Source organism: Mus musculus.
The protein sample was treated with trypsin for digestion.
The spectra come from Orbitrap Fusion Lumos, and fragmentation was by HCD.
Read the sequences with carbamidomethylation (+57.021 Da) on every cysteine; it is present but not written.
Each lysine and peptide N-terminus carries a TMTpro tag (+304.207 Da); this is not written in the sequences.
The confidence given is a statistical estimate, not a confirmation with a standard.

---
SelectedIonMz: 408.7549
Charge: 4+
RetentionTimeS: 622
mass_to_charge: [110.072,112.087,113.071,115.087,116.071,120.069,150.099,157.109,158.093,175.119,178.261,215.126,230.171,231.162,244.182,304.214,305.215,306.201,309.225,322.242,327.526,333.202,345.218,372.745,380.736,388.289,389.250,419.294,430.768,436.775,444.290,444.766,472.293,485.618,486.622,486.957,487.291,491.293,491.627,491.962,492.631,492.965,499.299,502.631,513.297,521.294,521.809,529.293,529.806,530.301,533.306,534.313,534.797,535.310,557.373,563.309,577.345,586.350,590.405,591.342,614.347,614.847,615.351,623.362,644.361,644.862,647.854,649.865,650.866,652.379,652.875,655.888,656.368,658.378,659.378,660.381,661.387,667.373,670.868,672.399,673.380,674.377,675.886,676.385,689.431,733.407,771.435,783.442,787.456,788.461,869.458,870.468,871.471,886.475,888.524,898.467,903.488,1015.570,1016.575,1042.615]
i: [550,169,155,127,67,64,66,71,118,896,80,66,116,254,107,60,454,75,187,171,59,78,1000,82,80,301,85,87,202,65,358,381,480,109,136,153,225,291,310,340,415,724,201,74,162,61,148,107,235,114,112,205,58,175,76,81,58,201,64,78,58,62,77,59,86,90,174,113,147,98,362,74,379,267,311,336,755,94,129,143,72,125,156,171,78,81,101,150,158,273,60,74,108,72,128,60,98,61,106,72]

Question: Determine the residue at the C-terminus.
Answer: Residue: arginine (R).

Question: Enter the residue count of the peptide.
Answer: The peptide is 8 residues long.

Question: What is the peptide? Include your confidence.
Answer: RIDAQHKR - secure

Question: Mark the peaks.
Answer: immonium H 110.072 | immonium R-NH3 112.087 | y1-H2O 157.109 | y1-NH3 158.093 | y1 175.119 | b1^2 231.162 | y2^2 304.214 | whole tag 305.215 | b3^2 345.218 | y3^2 372.745 | b4^2 380.736 | y4^2 436.775 | b5^2 444.766 | y5^2 472.293 | b6^2 513.297 | y6-NH3^2 521.294 | y6^2 529.806 | b2-NH3 557.373 | y7-H2O^2 577.345 | y7^2 586.350 | b3-NH3 672.399 | b3 689.431 | b5 888.524